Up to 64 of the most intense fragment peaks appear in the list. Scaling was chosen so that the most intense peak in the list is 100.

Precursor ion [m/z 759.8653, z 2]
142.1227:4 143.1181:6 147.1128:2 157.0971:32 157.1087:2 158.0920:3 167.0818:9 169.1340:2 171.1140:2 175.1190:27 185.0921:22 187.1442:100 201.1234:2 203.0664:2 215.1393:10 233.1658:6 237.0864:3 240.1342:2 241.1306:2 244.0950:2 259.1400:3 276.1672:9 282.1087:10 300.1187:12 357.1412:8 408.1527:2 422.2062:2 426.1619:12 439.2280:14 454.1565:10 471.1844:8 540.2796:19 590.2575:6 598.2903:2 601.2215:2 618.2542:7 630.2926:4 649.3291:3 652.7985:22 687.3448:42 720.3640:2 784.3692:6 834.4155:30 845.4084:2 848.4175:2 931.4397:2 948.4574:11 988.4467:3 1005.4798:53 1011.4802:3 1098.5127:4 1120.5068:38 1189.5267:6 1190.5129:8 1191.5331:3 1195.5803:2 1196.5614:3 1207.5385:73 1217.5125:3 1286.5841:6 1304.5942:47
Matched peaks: 175.1190 y1 +R, 276.1672 y2 +T, 439.2280 y3 +Y, 540.2796 y4 +T, 687.3448 y5 +F, 834.4155 y6 +F, 948.4574 y7 +N, 1005.4798 y8 +G, 1120.5068 y9 +D, 1207.5385 y10 +S, 1304.5942 y11 +P, 652.7985 y11^2, 215.1393 b2 +TI, 157.1087 y1-18, 158.0920 y1-17, 259.1400 y2-17, 422.2062 y3-17, 931.4397 y7-17, 988.4467 y8-17, 1189.5267 y10-18, 1190.5129 y10-17, 1286.5841 y11-18, 187.1442 a2, 157.0971 int(PS-28), 167.0818 int(PS-18), 185.0921 int(PS), 203.0664 int(SD), 282.1087 int(PSD-18), 300.1187 int(PSD), 357.1412 int(PSDG), 471.1844 int(PSDGN), 618.2542 int(PSDGNF)
Putative IDs:
  TIPSDGNFFTYTR [high, 99%]
Monoisotopic mass: 1517.7151 Da | Mass error: +0.7 ppm | Share of listed intensity explained: 86% | Backbone bonds with an ion: 11 of 12 | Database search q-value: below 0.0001 | Taxon: Equus caballus | Neutral mass: 1517.716 Da

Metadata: Derived from Equus caballus. Plasma lysed in Na2CO3 with inhibitors, sonicated, urea/thiourea denatured, reduced (DTT), alkylated (iodoacetamide), Lys-C/trypsin digested, lipids precipitated with formic acid, desalted; processed in batches of 12; LC-MS/MS on Orbitrap (Exactive Plus / Exploris 480). Proteins were digested with trypsin. Method used for fragmentation: HCD.